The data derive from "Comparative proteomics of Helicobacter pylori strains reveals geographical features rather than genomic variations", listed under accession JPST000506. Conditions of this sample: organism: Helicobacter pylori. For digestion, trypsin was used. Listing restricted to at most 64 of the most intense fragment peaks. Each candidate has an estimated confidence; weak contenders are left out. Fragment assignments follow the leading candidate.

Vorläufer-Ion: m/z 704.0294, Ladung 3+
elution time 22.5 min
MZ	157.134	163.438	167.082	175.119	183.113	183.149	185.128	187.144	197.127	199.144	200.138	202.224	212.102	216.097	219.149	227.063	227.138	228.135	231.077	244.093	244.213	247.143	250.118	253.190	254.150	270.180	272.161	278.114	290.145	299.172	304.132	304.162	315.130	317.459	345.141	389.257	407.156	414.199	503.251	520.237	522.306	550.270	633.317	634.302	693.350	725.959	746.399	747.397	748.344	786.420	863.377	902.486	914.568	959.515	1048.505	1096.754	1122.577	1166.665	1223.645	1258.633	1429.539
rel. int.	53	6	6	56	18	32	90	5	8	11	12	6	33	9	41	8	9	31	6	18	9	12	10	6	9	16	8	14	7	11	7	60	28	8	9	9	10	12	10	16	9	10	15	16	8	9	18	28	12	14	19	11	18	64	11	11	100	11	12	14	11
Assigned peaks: y1 (175.12); y4 (522.31); y6 (746.40); y8 (902.49); y9 (959.52); y10 (1122.58); b2 (185.13); a2 (157.13); int. GAD (244.09); int. YGG (278.11); int. ALN (299.17); int. GADA (315.13); int. YGAD (407.16)
Best candidate: IALNYGADAVYGGVSHFSLR (90%)
Mods: none; Molecular formula: C96H144N26O28; Explained intensity: 42%; Backbone bonds with an ion: 7 of 19; Protein's organism: Helicobacter pylori; Neutral mass: 2109.066 Da